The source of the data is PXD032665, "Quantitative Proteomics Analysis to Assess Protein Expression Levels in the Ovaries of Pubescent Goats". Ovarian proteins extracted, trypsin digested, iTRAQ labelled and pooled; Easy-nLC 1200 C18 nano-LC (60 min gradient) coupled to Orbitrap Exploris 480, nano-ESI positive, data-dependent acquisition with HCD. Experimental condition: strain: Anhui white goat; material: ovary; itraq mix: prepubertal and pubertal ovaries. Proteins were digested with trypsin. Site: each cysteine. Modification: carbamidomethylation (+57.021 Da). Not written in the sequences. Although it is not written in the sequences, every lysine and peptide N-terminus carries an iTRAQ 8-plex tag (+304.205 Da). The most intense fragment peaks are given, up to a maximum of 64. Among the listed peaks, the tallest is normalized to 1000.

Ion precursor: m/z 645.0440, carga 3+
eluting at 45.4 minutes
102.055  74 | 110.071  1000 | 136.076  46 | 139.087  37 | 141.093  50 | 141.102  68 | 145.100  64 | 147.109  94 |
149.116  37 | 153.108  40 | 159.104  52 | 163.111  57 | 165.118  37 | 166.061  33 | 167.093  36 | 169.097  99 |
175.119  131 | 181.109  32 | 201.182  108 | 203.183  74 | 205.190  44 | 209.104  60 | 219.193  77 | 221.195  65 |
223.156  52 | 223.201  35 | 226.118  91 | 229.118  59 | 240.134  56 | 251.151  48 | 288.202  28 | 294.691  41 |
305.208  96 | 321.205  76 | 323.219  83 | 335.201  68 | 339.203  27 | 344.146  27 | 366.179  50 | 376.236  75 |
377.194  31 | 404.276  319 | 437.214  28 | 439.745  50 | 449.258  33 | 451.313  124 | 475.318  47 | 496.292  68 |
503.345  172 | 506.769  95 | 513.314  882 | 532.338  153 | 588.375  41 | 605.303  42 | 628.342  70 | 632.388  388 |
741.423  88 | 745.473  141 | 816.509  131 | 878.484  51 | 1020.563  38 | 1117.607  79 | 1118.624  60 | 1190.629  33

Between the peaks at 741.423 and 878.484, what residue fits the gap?
Taking the difference yields 137.061, in agreement with histidine (H), residue mass 137.059.

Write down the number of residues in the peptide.
Length: 15 residues.

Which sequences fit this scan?
VVEIAPAAHLDPQLR (99%)

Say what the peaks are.
| m/z | ion |
|---|---|
| 102.06 | immonium E |
| 110.07 | immonium H |
| 141.10 | AP-CO internal |
| 169.10 | AP internal |
| 175.12 | y1 |
| 181.11 | AH-CO internal |
| 209.10 | AH internal |
| 223.16 | HL-CO internal |
| 226.12 | PQ internal |
| 229.12 | VE internal |
| 240.13 | APA internal |
| 251.15 | HL internal |
| 288.20 | y2 |
| 339.20 | PQL internal |
| 377.19 | PAAH internal |
| 404.28 | b1 |
| 437.21 | AHLD internal |
| 439.75 | y7²⁺ |
| 496.29 | y4-NH3 |
| 503.35 | b2 |
| 513.31 | y4 |
| 605.30 | PAAHLD internal |
| 628.34 | y5 |
| 632.39 | b3 |
| 741.42 | y6 |
| 745.47 | b4 |
| 816.51 | b5 |
| 878.48 | y7 |
| 1020.56 | y9 |
| 1117.61 | y10 |

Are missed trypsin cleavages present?
No, none.

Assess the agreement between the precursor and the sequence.
We calculate m/z 645.0439, so the error is +0.1 ppm.